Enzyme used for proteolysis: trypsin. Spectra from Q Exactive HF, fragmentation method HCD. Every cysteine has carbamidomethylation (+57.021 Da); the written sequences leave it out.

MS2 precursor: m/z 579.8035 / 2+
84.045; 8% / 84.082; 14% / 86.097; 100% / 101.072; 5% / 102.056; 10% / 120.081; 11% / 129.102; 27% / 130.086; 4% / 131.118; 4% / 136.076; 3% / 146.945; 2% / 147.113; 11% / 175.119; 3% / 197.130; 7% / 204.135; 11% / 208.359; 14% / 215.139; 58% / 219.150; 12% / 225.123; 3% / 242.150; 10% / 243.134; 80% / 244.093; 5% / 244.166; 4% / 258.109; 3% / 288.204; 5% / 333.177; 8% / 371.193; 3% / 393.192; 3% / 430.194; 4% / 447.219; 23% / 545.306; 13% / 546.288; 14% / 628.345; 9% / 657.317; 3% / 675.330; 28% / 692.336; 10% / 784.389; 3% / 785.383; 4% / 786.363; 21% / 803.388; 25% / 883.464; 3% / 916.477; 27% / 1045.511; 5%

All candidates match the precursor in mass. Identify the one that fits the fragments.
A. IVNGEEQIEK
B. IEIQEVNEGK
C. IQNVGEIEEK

It is B, IEIQEVNEGK. Matches (b and y ions) = 3 for A, 10 for B and 4 for C.

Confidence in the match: confident
Fragment matches: 84.05 (imm. E-18), 84.08 (imm. K-17), 86.10 (imm. L/I), 101.07 (imm. Q), 102.06 (imm. E), 129.10 (y_1-18), 130.09 (y_1-17), 147.11 (y_1), 204.14 (y_2), 215.14 (a_2), 225.12 (b_2-18), 242.15 (internal IQ), 243.13 (b_2), 244.09 (internal NE), 258.11 (internal QE), 333.18 (y_3), 371.19 (internal EIQ), 393.19 (y_7-18^2), 430.19 (y_4-17), 447.22 (y_4), 546.29 (y_5), 657.32 (y_6-18), 675.33 (y_6), 785.38 (y_7-18), 786.36 (y_7-17), 803.39 (y_7), 916.48 (y_8), 1045.51 (y_9)